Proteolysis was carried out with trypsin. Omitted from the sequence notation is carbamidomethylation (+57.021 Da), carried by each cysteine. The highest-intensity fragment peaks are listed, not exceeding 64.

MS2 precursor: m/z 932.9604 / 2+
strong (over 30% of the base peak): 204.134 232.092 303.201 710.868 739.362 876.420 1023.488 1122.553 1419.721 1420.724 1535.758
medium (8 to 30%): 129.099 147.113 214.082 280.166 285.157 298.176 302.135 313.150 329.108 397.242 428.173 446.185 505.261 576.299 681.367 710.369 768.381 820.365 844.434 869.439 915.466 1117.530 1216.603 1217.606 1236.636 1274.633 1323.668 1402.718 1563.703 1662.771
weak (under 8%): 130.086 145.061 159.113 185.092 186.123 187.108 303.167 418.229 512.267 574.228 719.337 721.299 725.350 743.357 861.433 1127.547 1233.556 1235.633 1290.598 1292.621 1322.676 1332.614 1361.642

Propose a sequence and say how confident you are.
SGSVDPSLVFHYASDVGK
Certainty: almost certain, 99%

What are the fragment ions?
  130.086 y1-NH3+
  145.061 b2+
  147.113 y1+
  185.092 internal PS
  186.123 y2-H2O+
  187.108 y2-NH3+
  204.134 y2+
  214.082 b3-H2O+
  232.092 b3+
  280.166 internal PSL-H2O
  298.176 internal PSL
  302.135 internal SVD
  303.201 y3+
  313.150 b4-H2O+
  397.242 internal PSLV
  418.229 y4+
  428.173 b5-H2O+
  446.185 b5+
  505.261 y5+
  576.299 y6+
  681.367 internal PSLVFH
  710.369 y13++
  725.350 b8-H2O+
  739.362 y7+
  743.357 b8+
  876.420 y8+
  1023.488 y9+
  1122.553 y10+
  1235.633 y11+
  1236.636 y11+ 13C
  1322.676 y12+
  1419.721 y13+
  1420.724 y13+ 13C

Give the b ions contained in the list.
b2, b3, b5 and b8.

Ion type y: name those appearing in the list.
y1, y2, y3, y4, y5, y6, y7, y8, y9, y10, y11, y12 and y13.